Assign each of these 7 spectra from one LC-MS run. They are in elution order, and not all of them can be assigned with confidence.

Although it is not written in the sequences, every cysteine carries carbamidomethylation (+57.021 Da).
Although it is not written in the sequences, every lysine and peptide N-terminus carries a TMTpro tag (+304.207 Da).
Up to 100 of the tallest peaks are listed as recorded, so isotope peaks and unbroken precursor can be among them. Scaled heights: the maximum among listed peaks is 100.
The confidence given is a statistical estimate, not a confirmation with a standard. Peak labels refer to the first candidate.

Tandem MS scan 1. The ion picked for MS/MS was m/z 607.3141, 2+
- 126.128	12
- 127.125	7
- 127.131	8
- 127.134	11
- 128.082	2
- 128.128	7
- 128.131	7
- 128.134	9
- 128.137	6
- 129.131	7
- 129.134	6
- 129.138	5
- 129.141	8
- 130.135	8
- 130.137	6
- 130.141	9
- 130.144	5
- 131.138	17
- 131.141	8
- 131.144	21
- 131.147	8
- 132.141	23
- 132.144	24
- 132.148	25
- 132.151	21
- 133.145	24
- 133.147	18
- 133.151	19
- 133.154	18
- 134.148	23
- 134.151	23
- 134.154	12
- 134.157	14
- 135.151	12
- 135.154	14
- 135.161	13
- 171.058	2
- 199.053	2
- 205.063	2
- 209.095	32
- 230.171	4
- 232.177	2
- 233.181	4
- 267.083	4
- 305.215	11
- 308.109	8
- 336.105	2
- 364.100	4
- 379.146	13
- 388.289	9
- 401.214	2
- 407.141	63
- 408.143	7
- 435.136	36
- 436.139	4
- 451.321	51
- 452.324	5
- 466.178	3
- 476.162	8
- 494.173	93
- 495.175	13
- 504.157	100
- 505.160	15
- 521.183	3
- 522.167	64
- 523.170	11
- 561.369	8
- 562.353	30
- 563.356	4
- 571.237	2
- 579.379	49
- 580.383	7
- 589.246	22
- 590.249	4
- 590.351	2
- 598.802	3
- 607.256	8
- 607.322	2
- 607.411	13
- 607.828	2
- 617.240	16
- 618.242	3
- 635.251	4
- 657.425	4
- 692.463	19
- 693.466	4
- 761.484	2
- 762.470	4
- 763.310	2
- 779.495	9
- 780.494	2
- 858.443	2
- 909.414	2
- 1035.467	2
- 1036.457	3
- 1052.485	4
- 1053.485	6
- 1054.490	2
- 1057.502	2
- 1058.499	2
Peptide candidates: no reliable match

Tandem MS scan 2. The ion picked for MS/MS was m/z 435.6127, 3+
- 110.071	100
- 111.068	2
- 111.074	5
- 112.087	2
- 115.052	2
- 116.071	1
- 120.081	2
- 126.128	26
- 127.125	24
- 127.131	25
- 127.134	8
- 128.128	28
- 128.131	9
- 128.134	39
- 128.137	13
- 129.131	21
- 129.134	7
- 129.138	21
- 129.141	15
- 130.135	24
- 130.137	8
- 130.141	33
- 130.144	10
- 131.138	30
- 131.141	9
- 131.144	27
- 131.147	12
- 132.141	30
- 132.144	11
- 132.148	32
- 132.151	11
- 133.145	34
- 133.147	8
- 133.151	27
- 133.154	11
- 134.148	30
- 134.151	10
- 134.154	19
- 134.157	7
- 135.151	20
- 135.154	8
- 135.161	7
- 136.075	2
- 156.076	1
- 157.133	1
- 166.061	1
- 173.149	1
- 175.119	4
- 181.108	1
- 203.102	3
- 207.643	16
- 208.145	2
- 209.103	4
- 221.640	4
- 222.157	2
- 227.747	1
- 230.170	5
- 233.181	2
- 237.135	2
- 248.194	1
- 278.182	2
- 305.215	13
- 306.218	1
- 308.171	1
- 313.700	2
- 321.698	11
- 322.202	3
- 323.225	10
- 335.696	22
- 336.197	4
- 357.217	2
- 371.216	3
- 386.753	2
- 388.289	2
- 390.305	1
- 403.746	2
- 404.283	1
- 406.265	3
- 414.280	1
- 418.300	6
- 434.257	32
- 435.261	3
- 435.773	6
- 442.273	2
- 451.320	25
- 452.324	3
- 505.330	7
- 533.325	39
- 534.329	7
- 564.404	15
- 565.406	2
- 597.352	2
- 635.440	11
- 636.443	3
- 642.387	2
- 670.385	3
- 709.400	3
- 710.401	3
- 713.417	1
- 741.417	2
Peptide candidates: no reliable match

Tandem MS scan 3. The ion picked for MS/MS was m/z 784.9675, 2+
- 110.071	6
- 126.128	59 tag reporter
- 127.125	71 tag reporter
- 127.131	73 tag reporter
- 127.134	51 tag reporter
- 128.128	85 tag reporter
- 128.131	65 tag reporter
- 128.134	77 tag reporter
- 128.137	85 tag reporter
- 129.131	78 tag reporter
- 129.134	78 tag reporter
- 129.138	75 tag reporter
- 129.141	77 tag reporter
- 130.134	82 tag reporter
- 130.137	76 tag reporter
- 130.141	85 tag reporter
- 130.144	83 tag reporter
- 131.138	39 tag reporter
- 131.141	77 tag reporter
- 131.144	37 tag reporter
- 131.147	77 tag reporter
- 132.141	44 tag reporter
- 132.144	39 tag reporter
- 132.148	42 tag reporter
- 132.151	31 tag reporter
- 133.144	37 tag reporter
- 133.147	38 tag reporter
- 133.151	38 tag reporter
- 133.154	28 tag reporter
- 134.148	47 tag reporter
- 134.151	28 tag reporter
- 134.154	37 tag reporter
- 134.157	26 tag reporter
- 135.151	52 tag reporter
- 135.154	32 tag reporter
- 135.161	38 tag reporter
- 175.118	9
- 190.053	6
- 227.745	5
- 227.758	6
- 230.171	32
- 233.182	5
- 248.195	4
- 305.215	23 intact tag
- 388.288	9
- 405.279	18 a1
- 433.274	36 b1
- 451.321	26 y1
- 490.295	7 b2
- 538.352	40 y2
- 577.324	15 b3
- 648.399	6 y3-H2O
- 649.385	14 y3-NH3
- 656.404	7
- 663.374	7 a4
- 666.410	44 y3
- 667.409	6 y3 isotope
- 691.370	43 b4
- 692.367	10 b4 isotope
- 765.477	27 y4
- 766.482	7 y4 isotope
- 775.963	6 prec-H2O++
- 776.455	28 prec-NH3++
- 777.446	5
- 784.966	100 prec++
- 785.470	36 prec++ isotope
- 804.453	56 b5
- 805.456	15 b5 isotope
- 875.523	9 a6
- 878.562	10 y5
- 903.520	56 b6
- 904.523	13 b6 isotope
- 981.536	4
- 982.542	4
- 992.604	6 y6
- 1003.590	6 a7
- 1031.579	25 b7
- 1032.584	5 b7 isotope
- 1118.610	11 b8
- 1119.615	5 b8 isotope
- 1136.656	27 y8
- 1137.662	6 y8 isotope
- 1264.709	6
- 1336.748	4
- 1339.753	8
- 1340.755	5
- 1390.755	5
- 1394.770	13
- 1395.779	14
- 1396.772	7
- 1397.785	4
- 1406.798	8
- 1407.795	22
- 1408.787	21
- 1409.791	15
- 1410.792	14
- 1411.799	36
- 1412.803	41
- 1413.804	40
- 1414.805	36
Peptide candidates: {"QGSNLVQSK": 0.99}
Modified residues: only the fixed ones | Intensity explained: 87% | Protein match: Ewing's tumor-associated antigen 1 (ETAA1, Q9NY74)

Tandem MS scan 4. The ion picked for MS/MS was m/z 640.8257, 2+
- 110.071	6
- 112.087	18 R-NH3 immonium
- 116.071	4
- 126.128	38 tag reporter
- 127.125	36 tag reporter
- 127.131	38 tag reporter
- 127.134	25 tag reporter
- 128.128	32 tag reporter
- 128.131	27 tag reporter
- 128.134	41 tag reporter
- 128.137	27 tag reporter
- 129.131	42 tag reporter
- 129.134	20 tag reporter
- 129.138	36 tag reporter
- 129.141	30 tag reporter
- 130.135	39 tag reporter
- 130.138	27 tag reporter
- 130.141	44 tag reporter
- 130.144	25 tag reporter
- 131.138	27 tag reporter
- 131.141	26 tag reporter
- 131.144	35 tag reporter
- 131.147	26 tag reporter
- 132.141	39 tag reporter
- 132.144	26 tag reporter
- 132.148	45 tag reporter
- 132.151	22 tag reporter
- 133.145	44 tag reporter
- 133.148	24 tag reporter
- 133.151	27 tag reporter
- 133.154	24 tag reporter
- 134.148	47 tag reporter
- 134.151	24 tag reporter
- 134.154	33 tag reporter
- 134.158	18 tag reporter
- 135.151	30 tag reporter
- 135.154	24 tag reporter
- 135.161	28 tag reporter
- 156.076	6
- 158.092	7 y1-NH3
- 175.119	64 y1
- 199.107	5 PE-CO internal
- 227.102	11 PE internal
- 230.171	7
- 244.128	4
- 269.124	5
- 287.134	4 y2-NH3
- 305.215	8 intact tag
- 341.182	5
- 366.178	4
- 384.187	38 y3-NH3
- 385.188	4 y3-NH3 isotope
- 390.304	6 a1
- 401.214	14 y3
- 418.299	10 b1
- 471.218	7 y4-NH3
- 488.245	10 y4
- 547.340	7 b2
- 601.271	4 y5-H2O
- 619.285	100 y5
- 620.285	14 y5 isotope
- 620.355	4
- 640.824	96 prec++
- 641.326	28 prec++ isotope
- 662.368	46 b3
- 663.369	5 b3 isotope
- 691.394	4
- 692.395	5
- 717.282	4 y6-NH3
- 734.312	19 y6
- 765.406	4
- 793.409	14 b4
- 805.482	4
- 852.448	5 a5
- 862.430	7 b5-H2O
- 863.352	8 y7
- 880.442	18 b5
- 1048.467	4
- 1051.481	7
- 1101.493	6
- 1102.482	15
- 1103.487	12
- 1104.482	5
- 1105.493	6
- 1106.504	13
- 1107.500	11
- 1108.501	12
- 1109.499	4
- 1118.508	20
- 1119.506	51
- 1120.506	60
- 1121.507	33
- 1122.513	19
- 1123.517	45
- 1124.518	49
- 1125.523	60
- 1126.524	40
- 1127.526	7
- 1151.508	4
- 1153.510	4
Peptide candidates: {"LEDMSPER": 0.95}
Modified residues: only the fixed ones | Intensity explained: 75% | Protein match: Cadherin EGF LAG seven-pass G-type receptor 2 (CELSR2, Q9HCU4)

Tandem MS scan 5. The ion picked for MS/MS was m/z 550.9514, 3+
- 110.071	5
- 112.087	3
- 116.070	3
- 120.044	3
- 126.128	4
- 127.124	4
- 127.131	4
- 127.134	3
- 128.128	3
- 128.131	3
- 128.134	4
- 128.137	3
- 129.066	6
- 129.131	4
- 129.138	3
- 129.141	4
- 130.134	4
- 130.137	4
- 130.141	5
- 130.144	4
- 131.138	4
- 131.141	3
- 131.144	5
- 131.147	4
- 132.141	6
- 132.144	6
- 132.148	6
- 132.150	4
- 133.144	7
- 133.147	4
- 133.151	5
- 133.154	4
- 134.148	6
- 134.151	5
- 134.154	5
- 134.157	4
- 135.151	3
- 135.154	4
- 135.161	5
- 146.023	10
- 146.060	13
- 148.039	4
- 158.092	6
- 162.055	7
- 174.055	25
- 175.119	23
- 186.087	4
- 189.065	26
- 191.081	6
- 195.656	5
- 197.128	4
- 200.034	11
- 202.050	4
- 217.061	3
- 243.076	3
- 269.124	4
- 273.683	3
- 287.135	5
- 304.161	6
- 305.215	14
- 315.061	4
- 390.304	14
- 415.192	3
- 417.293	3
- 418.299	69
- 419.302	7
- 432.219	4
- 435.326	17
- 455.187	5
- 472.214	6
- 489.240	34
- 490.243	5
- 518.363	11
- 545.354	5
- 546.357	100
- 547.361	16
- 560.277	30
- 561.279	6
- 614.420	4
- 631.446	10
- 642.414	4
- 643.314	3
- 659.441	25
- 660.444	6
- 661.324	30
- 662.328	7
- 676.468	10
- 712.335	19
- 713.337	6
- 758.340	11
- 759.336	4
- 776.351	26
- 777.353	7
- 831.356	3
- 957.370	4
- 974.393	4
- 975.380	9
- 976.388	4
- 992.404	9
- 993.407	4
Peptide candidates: unidentified

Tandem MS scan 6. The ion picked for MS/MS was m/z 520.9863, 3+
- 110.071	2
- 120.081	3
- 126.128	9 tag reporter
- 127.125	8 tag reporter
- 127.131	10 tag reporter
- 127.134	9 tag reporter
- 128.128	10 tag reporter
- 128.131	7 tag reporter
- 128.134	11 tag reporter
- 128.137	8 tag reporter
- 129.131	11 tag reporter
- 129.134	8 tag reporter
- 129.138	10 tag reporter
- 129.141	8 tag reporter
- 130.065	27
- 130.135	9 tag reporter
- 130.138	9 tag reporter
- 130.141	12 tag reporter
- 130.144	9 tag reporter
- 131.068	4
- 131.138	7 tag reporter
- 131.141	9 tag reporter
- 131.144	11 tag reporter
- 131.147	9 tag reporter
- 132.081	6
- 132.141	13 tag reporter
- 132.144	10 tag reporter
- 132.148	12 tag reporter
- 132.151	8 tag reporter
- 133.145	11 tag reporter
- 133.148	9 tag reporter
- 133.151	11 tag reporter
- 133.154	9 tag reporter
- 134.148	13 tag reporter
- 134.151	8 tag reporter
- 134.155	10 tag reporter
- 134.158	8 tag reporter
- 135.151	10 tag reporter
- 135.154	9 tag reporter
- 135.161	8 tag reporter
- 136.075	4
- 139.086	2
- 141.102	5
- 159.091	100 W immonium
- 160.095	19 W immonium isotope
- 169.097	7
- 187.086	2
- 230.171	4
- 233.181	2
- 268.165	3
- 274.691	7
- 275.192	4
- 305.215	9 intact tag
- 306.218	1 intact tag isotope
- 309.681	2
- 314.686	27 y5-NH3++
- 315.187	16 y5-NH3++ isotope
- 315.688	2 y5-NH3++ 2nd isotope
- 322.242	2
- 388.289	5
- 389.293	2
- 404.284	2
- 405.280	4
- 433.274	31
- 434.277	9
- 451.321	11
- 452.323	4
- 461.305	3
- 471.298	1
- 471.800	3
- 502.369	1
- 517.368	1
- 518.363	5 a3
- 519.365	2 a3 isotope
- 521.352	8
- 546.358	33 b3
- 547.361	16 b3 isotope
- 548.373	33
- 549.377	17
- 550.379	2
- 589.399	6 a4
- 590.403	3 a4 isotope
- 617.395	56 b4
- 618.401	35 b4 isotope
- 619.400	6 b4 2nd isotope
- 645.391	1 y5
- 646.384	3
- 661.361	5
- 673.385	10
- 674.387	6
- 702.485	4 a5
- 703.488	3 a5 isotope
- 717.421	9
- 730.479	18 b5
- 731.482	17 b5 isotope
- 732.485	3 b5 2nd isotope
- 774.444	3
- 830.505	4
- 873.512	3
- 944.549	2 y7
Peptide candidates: {"LGAALWGRTRR": 0.30, "none of these": 0.70}

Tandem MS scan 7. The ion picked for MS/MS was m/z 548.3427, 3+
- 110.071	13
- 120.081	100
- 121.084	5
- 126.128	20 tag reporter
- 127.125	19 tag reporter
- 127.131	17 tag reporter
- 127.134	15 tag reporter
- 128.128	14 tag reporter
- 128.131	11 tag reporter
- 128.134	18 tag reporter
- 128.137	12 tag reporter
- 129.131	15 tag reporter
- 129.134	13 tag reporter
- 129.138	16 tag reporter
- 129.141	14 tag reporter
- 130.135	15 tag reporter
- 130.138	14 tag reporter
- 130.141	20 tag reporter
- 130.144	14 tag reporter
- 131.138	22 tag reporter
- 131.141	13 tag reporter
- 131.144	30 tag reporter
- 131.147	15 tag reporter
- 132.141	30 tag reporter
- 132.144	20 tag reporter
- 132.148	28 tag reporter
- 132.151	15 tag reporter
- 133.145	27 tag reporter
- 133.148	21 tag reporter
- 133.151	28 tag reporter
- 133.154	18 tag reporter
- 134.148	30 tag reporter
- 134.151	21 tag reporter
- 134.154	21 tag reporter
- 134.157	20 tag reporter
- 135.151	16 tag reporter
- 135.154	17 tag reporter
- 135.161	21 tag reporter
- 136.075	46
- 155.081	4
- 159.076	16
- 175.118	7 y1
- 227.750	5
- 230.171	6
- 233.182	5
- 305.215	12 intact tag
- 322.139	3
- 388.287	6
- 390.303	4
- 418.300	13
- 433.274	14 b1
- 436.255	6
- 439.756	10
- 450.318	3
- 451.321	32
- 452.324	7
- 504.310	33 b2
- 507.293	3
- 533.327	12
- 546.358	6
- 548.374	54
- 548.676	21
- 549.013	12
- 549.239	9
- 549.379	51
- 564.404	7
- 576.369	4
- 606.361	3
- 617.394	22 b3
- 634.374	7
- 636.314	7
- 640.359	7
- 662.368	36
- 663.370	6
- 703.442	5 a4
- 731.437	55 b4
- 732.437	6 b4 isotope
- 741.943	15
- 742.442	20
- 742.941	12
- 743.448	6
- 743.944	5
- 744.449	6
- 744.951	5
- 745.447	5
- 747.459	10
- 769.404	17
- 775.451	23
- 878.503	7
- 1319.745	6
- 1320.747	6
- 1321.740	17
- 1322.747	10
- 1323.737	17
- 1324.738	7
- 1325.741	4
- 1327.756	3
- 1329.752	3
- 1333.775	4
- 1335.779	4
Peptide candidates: {"QALNRLRAQLR": 0.75, "none of these": 0.25}

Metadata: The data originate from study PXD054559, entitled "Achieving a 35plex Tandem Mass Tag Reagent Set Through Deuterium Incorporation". The sample material stems from Homo sapiens. Proteolysis: trypsin. Fragmentation used: HCD.